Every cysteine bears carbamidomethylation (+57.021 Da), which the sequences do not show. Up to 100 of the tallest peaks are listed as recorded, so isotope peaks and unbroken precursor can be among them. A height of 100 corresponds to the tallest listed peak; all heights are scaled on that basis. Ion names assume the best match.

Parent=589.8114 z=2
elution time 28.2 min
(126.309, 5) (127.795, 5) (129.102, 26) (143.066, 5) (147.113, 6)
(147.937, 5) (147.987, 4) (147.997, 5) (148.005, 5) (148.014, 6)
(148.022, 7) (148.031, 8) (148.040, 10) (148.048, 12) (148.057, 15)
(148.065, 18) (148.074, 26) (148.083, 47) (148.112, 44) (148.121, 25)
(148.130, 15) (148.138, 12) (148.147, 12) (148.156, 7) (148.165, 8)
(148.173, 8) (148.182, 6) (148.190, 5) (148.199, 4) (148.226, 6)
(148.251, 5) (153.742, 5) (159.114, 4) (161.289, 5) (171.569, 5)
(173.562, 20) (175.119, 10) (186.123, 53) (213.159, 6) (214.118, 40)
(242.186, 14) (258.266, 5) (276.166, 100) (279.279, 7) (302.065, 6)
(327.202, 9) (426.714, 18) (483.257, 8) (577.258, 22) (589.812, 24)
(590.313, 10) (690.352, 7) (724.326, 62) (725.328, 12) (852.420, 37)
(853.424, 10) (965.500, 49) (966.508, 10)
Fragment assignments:
175.119 y1 +R
276.166 y2 +T
577.258 y5 +EGD
724.326 y6 +F
852.420 y7 +K
426.714 y7++
965.500 y8 +L
483.257 y8++
214.118 b2 +NV
327.202 b3 +L
186.123 a2
589.812 precursor++
213.159 VL internal
242.186 LK internal
590.313 precursor++ iso1
725.328 y6 iso1
853.424 y7 iso1
966.508 y8 iso1
Proposed peptides:
1) NVLKFEGDTR [99%]
Matched intensity: 53%
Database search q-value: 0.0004

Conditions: The sample was digested using trypsin. The spectra were recorded on Orbitrap Fusion.